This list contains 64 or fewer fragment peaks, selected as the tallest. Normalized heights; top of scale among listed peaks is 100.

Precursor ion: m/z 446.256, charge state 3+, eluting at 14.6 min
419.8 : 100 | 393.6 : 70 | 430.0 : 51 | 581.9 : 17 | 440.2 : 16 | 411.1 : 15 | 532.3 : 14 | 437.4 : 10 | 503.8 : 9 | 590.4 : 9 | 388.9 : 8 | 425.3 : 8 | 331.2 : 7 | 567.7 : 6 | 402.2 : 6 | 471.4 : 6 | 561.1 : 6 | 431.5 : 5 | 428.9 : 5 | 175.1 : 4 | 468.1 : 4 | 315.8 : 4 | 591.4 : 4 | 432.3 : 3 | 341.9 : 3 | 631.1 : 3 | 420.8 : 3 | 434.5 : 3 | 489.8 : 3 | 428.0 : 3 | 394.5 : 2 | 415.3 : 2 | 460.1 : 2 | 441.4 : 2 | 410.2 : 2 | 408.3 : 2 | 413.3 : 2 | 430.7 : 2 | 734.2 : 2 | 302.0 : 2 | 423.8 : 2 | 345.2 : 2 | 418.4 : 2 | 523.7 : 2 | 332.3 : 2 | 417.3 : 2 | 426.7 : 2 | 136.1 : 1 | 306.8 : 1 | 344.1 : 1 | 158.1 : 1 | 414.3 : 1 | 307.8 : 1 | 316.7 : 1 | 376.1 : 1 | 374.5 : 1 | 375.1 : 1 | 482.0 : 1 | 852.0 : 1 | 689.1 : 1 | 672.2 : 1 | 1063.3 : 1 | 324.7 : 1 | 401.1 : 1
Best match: [+229.1629]-RVYQTEGVR 98%
Elemental formula: C55[13C]4H98N17[15N]O17
Bond coverage: 5 of 8
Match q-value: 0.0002
Protein match: Solute carrier family 25 member 33 (Slc25a33, Q3TZX3)
Position in protein: 176-184
Species: Mus musculus
Order not shown by the fragments: R1-Q4
Assignments:
| m/z | ion |
|---|---|
| 175.1 | y1 |
| 331.2 | y3 |
| 460.1 | y4 |
| 561.1 | y5 |
| 388.9 | b4 2+ |
| 503.8 | b6 2+ |
| 532.3 | b7 2+ |
| 581.9 | b8 2+ |
| 440.2 | p-H2O 3+ |

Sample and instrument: In terms of species, the sample is from Mus musculus. Proteolytic enzyme: trypsin. Spectra were acquired by CID fragmentation. Fragment tolerance: 0.5 m/z.